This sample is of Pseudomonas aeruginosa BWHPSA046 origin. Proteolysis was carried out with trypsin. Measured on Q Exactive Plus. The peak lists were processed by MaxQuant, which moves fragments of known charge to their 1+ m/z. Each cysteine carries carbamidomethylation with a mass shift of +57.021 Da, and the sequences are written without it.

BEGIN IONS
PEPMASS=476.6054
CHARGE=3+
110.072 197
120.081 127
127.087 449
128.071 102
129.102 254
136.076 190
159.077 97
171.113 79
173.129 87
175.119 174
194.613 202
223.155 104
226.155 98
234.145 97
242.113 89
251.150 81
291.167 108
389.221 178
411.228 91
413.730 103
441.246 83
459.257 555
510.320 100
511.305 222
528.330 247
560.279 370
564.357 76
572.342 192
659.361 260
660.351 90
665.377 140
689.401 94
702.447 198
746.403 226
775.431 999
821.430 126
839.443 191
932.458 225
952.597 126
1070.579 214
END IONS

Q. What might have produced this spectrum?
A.
* KPWVK(carb)SSLAPGSK: 90%

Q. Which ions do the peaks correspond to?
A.
m/z 129.10: y1-H2O
m/z 194.61: y4(2+)
m/z 226.16: b2
m/z 234.15: y2
m/z 242.11: internal-PGS
m/z 291.17: y3
m/z 441.25: y5-H2O
m/z 459.26: y5
m/z 511.31: b4
m/z 572.34: y6
m/z 665.38: b5-NH3
m/z 746.40: y8
m/z 839.44: b7-NH3

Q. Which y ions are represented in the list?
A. y2, y3, y4, y5, y6 and y8.